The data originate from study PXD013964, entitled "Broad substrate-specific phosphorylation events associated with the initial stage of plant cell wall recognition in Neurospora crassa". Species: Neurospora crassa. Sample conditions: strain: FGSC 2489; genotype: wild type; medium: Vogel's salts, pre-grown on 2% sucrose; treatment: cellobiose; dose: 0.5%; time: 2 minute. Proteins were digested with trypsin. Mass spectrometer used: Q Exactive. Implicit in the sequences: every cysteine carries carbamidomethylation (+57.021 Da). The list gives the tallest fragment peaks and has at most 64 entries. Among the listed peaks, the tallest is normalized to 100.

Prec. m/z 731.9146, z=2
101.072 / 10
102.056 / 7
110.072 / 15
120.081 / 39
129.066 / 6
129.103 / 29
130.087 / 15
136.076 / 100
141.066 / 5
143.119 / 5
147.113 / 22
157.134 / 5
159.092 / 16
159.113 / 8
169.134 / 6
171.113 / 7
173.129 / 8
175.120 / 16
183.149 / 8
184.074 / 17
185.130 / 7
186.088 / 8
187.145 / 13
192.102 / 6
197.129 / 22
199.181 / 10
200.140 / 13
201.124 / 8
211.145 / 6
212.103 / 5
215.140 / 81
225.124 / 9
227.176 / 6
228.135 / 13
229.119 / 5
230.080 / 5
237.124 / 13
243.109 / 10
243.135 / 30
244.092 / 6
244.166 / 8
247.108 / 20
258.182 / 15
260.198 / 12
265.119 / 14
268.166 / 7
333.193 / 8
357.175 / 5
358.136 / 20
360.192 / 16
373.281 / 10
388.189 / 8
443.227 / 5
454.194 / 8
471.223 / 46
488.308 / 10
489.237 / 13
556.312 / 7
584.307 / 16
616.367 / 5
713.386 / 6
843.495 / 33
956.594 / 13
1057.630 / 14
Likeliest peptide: ELYTLINQDLLK - 0.99
Modified residues: none
Precursor mass error: +4.6 ppm
Intensity explained: 64%
Backbone bonds with an ion: 8 of 11
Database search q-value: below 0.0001
Protein: Ubiquitin carboxyl-terminal hydrolase (NCU01919, Q7SH87)
Location: 440-451
Measured neutral mass: 1461.815 Da
Stretches of unproven order: E1-L2, T4-L5, I6-N7
Ion assignments:
101.072 / 10 [Imm-Q]
102.056 / 7 [a(1)]
110.072 / 15 [?]
120.081 / 39 [?]
129.066 / 6 [?]
129.103 / 29 [y(1)-H2O]
130.087 / 15 [y(1)-NH3]
136.076 / 100 [Imm-Y]
141.066 / 5 [?]
143.119 / 5 [?]
147.113 / 22 [y(1)]
157.134 / 5 [?]
159.092 / 16 [?]
159.113 / 8 [?]
169.134 / 6 [?]
171.113 / 7 [?]
173.129 / 8 [?]
175.120 / 16 [?]
183.149 / 8 [?]
184.074 / 17 [?]
185.130 / 7 [?]
186.088 / 8 [?]
187.145 / 13 [?]
192.102 / 6 [?]
197.129 / 22 [?]
199.181 / 10 [internal LI-CO]
200.140 / 13 [internal IN-CO]
201.124 / 8 [internal DL-CO]
211.145 / 6 [?]
212.103 / 5 [?]
215.140 / 81 [a(2)]
225.124 / 9 [b(2)-H2O]
227.176 / 6 [internal LI]
228.135 / 13 [internal IN]
229.119 / 5 [internal DL]
230.080 / 5 [?]
237.124 / 13 [internal YT-CO]
243.109 / 10 [internal NQ]
243.135 / 30 [b(2)]
244.092 / 6 [internal QD]
244.166 / 8 [?]
247.108 / 20 [internal YT-H2O]
258.182 / 15 [?]
260.198 / 12 [y(2)]
265.119 / 14 [internal YT]
268.166 / 7 [?]
333.193 / 8 [?]
357.175 / 5 [internal QDL]
358.136 / 20 [internal NQD]
360.192 / 16 [?]
373.281 / 10 [y(3)]
388.189 / 8 [b(3)-H2O]
443.227 / 5 [?]
454.194 / 8 [?]
471.223 / 46 [internal INQD]
488.308 / 10 [y(4)]
489.237 / 13 [b(4)-H2O]
556.312 / 7 [?]
584.307 / 16 [?]
616.367 / 5 [y(5)]
713.386 / 6 [y(6)-NH3]
843.495 / 33 [y(7)]
956.594 / 13 [?]
1057.630 / 14 [y(9)]